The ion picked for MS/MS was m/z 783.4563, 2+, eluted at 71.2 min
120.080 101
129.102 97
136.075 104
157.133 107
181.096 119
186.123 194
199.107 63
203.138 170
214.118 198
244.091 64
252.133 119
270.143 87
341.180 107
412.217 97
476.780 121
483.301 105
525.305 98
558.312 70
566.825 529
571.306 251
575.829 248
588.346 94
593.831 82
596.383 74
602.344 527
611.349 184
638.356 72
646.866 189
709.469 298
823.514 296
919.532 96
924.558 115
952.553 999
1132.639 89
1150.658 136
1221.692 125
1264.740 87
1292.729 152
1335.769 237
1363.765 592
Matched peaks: [(181.096, "int PT-H2O"), (186.123, "a2"), (199.107, "int PT"), (203.138, "y2"), (214.118, "b2"), (244.091, "int NE"), (252.133, "int PTA-H2O"), (270.143, "int PTA"), (341.180, "int PTAA"), (412.217, "int PTAAA"), (476.780, "b8++"), (483.301, "b4"), (525.305, "b9++"), (566.825, "b10-H2O++"), (575.829, "b10++"), (596.383, "b5"), (602.344, "b11-H2O++"), (611.349, "b11++"), (638.356, "b12-NH3++"), (646.866, "b12++"), (709.469, "b6"), (823.514, "b7"), (924.558, "a8"), (952.553, "b8"), (1132.639, "b10-H2O"), (1150.658, "b10"), (1221.692, "b11"), (1264.740, "a12"), (1292.729, "b12"), (1335.769, "y13-NH3"), (1363.765, "b13")]
What it could be:
- NVLRIINEPTAAAIA, probability 0.99
Modifications: none | Calculated mass: 1564.8937 Da | Intensity explained: 87% | Bond coverage: 11 of 14 | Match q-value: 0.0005

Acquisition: Species sampled: Homo sapiens. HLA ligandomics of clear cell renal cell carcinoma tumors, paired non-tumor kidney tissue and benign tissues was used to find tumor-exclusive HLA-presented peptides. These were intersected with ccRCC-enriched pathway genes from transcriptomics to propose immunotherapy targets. The sample: material: tumor tissue; clinical group: clear cell renal cell carcinoma; extract: HLA class II peptides (Tü39 and L243 immunoprecipitation). A protease was not used on the sample before the peptides were measured. Acquired on LTQ Orbitrap with HCD.